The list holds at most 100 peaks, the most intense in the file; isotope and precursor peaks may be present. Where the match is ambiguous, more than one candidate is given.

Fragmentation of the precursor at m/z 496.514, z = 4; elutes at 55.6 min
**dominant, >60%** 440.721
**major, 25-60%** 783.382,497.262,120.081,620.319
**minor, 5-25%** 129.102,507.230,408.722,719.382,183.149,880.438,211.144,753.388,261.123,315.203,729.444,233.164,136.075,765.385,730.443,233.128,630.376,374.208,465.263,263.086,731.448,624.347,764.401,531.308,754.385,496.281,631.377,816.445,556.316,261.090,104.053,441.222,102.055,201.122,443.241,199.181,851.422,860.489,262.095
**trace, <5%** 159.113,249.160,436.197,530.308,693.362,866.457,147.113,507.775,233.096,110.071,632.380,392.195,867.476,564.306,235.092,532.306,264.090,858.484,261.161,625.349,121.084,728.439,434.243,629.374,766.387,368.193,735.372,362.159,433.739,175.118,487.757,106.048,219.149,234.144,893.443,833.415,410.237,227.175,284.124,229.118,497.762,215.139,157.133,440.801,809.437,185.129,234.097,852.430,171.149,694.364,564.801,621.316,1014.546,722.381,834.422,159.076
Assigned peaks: 120.081 -> immonium F; 129.102 -> y(1)-H2O; 753.388 -> y(7); 315.203 -> y(3); 624.347 -> y(6); 754.385 -> y(7) M+1; 102.055 -> a(1); 201.122 -> y(2)-NH3; 147.113 -> y(1); 110.071 -> immonium H; 625.349 -> y(6) M+1; 121.084 -> immonium F M+1; 434.243 -> y(8)^2+ M+1; 368.193 -> y(7)-H2O^2+; 735.372 -> y(7)-H2O; 433.739 -> y(8)^2+; 410.237 -> b(4)-H2O; 722.381 -> b(14)-NH3^2+; 159.076 -> a(2)
Sequences that fit:
1. EGLKSGEIGVFLETAHPAK: probable, 90%
Modifications: none; Formula: C89H143N23O28; Calculated monoisotopic mass: 1982.0473 Da; Backbone bonds with an ion: 5 of 18; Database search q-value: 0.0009; From protein: Threonine synthase (DW712_16270, A0A414L661); Residues: 369-387; Protein's organism: Bacteroides intestinalis; Residues the ladder does not order: E1-F11, T14-H16, P17-A18
Probably mixed in: LPYLANM(+15.99)R/2 at m/z 497.26, with 175.118 -> y(1); 211.144 -> b(2); 374.208 -> b(3); 436.197 -> y(3); 620.319 -> y(5); 783.382 -> y(6); 880.438 -> y(7)

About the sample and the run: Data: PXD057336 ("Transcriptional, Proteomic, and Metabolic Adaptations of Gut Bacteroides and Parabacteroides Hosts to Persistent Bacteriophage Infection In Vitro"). Digest: trypsin. These are HCD spectra acquired on Orbitrap Exploris 480.